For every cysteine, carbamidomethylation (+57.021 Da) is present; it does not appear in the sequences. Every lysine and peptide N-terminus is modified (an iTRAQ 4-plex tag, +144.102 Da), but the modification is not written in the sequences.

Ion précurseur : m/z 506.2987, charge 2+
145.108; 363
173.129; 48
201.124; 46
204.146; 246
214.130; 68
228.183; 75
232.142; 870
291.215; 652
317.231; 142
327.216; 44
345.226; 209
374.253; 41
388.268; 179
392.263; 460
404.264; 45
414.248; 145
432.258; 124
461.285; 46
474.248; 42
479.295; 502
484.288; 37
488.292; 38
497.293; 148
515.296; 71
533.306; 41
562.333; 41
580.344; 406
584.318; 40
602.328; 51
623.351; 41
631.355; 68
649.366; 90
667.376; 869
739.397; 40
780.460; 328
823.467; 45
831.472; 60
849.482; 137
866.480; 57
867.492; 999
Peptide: SISTSTK
Match confidence: 99%
Formula: C37[13C]6H78N10[15N]2O15
Calculated monoisotopic mass: 1010.5852 Da
Cleavages seen: 6 of 6
Taxon: Mus musculus
Order not fixed by the main ion series: none
Assigned peaks: b1 = 232.142, y5 = 667.376, y1 = 291.215, y3 = 479.295, y2 = 392.263, y4 = 580.344, tag ion = 145.108, y6 = 780.460, a1 = 204.146, b2 = 345.226, precursor-H2O(2+) = 497.293, b3-H2O = 414.248, a2 = 317.231, b3 = 432.258, y5-H2O = 649.366, b4-H2O = 515.296, b5-H2O = 602.328, internal-IS-CO = 173.129, y3-H2O = 461.285, internal-IS = 201.124, a3 = 404.264, b2-H2O = 327.216, b4 = 533.306, y4-H2O = 562.333, y2-H2O = 374.253

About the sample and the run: Sample source (organism): Mus musculus. Experimental condition: material: sperm; itraq mix: Cmtm4 knockout and wild type. Enzyme used for proteolysis: trypsin. The measurements were made on Q Exactive.